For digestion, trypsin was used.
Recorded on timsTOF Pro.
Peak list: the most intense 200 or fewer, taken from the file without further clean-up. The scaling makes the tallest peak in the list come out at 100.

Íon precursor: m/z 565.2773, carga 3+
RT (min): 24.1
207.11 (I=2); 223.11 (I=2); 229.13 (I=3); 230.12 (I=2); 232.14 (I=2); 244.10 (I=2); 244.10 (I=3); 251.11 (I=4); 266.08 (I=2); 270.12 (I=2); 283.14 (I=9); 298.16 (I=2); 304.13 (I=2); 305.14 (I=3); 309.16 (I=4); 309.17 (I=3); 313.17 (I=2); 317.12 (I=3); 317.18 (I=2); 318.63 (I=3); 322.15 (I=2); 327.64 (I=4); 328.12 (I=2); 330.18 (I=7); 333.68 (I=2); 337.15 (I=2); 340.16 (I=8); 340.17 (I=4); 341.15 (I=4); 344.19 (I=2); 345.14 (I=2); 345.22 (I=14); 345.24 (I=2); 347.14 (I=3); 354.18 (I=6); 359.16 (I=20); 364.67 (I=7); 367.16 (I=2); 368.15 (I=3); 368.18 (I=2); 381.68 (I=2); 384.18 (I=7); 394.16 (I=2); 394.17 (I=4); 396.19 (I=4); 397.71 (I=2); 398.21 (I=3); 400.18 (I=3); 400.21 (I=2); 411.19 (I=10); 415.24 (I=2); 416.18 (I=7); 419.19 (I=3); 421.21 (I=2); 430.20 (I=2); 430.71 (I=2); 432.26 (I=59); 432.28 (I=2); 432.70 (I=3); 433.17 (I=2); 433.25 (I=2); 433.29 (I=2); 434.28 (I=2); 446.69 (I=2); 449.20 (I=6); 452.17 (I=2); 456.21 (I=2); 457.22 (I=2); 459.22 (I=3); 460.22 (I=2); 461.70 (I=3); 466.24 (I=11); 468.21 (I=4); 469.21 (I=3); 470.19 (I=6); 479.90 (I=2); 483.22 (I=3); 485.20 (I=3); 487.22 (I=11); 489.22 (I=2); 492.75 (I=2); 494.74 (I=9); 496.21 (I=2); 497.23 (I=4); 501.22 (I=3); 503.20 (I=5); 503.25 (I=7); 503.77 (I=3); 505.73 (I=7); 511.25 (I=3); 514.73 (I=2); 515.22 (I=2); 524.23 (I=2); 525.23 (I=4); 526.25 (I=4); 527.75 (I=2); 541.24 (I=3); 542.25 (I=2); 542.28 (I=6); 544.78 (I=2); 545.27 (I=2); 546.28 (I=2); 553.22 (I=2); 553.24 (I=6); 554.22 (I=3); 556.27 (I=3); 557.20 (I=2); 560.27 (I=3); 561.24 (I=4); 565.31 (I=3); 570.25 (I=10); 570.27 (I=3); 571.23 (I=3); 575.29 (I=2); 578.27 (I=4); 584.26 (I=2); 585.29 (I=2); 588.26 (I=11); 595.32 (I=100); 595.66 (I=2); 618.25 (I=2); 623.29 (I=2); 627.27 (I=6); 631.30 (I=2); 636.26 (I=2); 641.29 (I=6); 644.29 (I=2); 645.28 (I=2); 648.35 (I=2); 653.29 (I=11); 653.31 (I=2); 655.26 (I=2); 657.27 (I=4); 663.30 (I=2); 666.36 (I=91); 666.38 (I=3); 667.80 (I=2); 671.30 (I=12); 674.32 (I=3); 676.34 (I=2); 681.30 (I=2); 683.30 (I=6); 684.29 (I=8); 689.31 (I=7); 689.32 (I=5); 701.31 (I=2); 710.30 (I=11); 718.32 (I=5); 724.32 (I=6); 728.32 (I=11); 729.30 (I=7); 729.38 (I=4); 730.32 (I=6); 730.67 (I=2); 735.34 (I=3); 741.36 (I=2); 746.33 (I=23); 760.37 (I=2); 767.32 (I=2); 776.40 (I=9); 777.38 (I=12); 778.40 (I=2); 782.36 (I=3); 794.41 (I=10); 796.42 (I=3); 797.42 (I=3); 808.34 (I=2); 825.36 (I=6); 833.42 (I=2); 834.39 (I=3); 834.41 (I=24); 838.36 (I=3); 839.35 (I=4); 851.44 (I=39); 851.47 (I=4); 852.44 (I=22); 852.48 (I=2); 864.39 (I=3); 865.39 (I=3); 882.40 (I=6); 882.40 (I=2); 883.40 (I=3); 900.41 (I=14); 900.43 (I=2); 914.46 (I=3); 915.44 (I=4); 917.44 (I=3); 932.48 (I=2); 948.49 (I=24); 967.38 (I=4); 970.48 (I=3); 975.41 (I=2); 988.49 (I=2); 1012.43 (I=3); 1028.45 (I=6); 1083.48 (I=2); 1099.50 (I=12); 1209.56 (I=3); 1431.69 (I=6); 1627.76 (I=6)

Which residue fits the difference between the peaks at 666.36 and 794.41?
Difference 128.05, in line with glutamine (Q) (residue mass 128.06).

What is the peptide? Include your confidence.
DKDQTTGPGQAYSLGR, secure

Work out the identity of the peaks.
232.14 [y2+], 283.14 [int PGQ], 298.16 [y5++], 333.68 [y6++], 340.16 [int GPGQ], 341.15 [b3-H2O+], 345.22 [y3+], 354.18 [int PGQA], 359.16 [b3+], 364.67 [b7-H2O++], 397.71 [y7++], 415.24 [y4-NH3+], 421.21 [int YSLG], 432.26 [y4+], 459.22 [a4+], 466.24 [y9-NH3++], 470.19 [b4-NH3+], 487.22 [b4+], 494.74 [y10-NH3++], 503.25 [y10++], 505.73 [b10-H2O++], 514.73 [b10++], 541.24 [b11-H2O++], 544.78 [y11-H2O++], 545.27 [y11-NH3++], 560.27 [a5+], 570.25 [b5-H2O+], 571.23 [b5-NH3+], 588.26 [b5+], 595.32 [y5+], 648.35 [y6-H2O+], 666.36 [y6+], 671.30 [b6-H2O+], 689.31 [b6+], 728.32 [b7-H2O+], 729.30 [b7-NH3+], 746.33 [b7+], 776.40 [y7-H2O+], 777.38 [y7-NH3+], 794.41 [y7+], 825.36 [b8-H2O+], 833.42 [y8-H2O+], 834.41 [y8-NH3+], 851.44 [y8+], 852.44 [y8+ 13C], 882.40 [b9-H2O+], 883.40 [b9-H2O+ 13C], 900.41 [b9+], 948.49 [y9+], 988.49 [y10-NH3+], 1028.45 [b10+], 1099.50 [b11+]

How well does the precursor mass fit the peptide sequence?
Against the calculated m/z of 565.2762, the error is +2.0 ppm.

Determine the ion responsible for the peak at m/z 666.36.
At m/z 666.36 the ion is y6+, which denotes the last 6 residues (AYSLGR), charge 1+.

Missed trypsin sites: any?
1 found, after K2.

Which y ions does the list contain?
y2, y3, y4, y5, y6, y7, y8, y9 and y10.